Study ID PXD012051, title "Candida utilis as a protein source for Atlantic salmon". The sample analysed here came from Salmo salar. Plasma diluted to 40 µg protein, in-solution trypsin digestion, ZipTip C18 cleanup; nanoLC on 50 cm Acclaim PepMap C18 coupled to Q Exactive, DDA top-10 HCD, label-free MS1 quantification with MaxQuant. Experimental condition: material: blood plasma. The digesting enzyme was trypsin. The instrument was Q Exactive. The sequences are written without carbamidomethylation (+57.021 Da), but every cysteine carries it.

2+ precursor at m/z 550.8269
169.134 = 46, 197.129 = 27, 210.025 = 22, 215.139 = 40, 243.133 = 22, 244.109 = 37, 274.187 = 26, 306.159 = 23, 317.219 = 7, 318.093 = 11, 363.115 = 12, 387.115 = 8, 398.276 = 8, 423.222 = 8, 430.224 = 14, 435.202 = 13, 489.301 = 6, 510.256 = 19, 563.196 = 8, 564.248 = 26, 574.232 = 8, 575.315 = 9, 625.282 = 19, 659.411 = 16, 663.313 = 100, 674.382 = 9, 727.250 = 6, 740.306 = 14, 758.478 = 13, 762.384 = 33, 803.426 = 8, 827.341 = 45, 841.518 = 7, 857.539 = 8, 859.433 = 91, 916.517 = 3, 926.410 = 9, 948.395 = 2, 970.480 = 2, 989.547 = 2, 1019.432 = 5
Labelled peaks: {"489.301": "y4", "659.411": "y6 +GI", "758.478": "y7 +V", "857.539": "y8 +V", "244.109": "b2 +GW"}
Assignment: GWVVGIKVDK [good, 90%]
Mods: none
Molecular formula: C52H85N13O13
Monoisotopic mass: 1099.6390 Da
Precursor mass error: +0.2 ppm
Explained intensity: 10%
Protein match: Fructose-bisphosphate aldolase A (B5DGM7)
Position in protein: 102-111
Taxon: Salmo salar
Order taken from the database: G1-W2, G5-I6, K7-K10
Probably co-isolated: IEPVVEEMR, charge 2, m/z 551.28; its peaks: b2 243.133, y2 306.159, y3 435.202, y4 564.248, y5 663.313, y6 762.384, y7 859.433